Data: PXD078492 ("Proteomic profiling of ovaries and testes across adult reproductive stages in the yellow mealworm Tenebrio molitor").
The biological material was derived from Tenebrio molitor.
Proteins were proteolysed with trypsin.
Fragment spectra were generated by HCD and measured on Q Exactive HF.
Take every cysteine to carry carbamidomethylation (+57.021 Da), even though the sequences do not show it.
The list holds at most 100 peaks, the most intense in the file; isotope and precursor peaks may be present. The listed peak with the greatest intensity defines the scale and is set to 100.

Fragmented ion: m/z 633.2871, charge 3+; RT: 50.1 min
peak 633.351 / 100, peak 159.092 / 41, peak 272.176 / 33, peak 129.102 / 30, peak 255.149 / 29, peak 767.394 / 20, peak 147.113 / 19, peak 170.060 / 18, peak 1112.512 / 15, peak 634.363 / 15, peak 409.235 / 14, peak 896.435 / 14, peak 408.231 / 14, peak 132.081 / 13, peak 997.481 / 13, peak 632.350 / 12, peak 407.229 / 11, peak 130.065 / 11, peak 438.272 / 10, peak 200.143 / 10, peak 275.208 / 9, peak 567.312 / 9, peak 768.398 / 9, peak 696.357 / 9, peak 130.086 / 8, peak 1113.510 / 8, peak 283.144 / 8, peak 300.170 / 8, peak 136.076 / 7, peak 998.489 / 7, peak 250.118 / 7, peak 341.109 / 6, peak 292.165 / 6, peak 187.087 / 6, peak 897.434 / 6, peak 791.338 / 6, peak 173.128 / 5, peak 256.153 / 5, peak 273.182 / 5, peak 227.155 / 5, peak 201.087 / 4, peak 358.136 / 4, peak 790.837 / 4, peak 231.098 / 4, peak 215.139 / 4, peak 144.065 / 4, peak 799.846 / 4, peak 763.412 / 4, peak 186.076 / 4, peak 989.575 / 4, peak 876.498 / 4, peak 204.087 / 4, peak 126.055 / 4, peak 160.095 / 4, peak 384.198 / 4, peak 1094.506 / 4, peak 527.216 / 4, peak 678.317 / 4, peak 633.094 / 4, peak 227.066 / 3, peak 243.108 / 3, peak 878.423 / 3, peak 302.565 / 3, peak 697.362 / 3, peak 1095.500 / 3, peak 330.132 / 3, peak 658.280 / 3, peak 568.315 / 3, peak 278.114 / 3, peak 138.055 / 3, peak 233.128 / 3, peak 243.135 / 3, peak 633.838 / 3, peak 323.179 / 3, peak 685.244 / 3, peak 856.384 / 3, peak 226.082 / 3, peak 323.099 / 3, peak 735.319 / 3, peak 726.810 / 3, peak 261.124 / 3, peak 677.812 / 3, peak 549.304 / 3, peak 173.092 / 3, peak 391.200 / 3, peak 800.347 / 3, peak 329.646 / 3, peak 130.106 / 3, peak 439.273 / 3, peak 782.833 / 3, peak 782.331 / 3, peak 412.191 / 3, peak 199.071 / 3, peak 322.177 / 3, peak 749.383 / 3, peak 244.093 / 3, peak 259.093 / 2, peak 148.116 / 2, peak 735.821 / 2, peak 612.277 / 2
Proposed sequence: WLEDNQDTEAEEYKK (near certain, 99%)
Modifications: none | Chemical formula: C82H120N20O32 | Monoisotopic mass: 1896.8378 Da | Error: +0.9 ppm | Source protein: Heat shock protein 70 (GEV33_013191, A0A8J6H8C6) | Location: 342-356 | Protein's organism: Tenebrio molitor
Fragment ions:
147.113 y1
275.208 y2
438.272 y3
567.312 y4
696.357 y5
767.394 y6
384.198 y6^2
896.435 y7
997.481 y8
1112.512 y9
677.812 y11^2
735.319 y12^2
799.846 y13^2
856.384 y14^2
300.170 b2
658.280 b5
129.102 y1-18
130.086 y1-17
549.304 y4-18
749.383 y6-18
878.423 y7-18
1094.506 y9-18
612.277 y10-17^2
726.810 y12-17^2
790.837 y13-18^2
791.338 y13-17^2
272.176 a2
173.092 internal EA-28
201.087 internal EA
215.139 internal LE-28
231.098 internal TE
243.108 internal NQ
243.135 internal LE
244.093 internal QD
259.093 internal EE
292.165 internal YK
330.132 internal EAE
358.136 internal DNQ
136.076 imm. Y
159.092 imm. W
130.106 y1-18 M+1
148.116 y1 M+1
160.095 imm. W M+1
273.182 a2 M+1
439.273 y3 M+1
568.315 y4 M+1
678.317 y11^2 M+1
697.362 y5 M+1
735.821 y12^2 M+1
768.398 y6 M+1
800.347 y13^2 M+1
897.434 y7 M+1
998.489 y8 M+1
1095.500 y9-18 M+1
1113.510 y9 M+1